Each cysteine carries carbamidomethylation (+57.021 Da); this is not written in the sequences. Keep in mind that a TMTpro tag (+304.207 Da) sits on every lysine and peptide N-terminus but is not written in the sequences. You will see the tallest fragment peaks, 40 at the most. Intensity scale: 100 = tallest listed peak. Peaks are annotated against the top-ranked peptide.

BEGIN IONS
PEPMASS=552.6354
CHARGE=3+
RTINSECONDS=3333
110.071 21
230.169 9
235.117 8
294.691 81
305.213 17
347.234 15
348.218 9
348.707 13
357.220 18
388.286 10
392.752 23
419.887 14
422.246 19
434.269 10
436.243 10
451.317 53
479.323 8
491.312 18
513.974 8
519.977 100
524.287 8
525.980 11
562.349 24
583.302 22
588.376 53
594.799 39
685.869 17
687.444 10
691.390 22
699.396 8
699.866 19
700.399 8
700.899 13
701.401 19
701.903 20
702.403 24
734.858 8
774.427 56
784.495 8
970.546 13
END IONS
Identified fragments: y1 +K (451.32); y2 +H (588.38); y2^2 (294.69); y3 +V (687.44); y4 +P (784.50); y4^2 (392.75); y7^2 +AET(+79.97) (583.30); b2 +SV (491.31); b3 +A (562.35); b4 +E (691.39); y5-H3PO4^2 (434.27); b5-H3PO4 (774.43); b7-H3PO4 (970.55); prec-H3PO4^3 (519.98); imm H (110.07); intact tag (305.21)
Best match: SVAET(+79.97)PVHK
Estimated probability: 0.99
Precursor error: -5.8 ppm | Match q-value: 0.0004

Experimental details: Sample conditions: fraction: 6. The digest was prepared with trypsin. Fragmentation mode: HCD.